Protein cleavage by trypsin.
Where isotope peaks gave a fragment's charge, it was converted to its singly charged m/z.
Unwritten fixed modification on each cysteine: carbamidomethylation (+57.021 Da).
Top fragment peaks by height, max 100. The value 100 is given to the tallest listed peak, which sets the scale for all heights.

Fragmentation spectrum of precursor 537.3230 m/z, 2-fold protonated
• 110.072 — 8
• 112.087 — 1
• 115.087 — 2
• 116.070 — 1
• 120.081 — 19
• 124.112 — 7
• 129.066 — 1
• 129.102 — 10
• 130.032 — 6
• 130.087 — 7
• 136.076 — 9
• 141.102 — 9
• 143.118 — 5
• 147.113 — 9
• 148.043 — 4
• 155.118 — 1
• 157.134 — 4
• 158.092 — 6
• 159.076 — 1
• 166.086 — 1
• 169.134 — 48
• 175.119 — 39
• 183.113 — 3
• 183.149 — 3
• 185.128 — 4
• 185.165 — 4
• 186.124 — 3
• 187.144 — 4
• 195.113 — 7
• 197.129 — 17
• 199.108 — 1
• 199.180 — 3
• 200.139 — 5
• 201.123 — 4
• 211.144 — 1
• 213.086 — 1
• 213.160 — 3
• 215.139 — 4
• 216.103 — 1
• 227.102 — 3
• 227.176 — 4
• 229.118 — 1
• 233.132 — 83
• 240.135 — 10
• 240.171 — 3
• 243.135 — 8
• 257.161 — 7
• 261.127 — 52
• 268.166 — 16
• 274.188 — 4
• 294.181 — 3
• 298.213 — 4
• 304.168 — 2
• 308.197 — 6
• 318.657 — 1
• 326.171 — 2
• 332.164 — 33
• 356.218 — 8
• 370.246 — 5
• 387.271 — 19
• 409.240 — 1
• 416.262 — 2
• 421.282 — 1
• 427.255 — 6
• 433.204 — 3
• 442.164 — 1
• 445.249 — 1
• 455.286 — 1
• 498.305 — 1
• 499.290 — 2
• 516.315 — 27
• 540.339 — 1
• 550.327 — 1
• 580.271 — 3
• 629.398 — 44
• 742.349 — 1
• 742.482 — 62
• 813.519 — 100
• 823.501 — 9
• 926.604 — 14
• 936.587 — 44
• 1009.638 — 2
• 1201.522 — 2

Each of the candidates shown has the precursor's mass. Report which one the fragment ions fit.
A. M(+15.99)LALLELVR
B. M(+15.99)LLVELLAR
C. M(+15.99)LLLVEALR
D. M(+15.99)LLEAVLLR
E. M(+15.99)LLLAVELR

Best fit: A
Matching the b and y ions to the spectrum gives 11 for A, 4 for B, 5 for C, 4 for D and 6 for E.

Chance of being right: 99%
Ions assigned:
* 112.09 = imm(R-NH3)
* 157.13 = int LA-CO
* 158.09 = y1-NH3
* 175.12 = y1
* 185.13 = int LA
* 185.17 = int LV-CO
* 197.13 = b2-CH4SO
* 199.18 = int LL-CO
* 213.16 = int LV
* 215.14 = int LE-CO
* 227.18 = int LL
* 233.13 = a2
* 243.14 = int LE
* 257.16 = y2-NH3
* 261.13 = b2
* 268.17 = b3-CH4SO
* 274.19 = y2
* 298.21 = int LAL
* 304.17 = a3
* 332.16 = b3
* 356.22 = int LLE
* 370.25 = y3-NH3
* 387.27 = y3
* 427.26 = int ALLE
* 445.25 = b4
* 455.29 = int LELV
* 498.31 = y4-H2O
* 499.29 = y4-NH3
* 516.32 = y4
* 629.40 = y5
* 742.48 = y6
* 813.52 = y7
* 926.60 = y8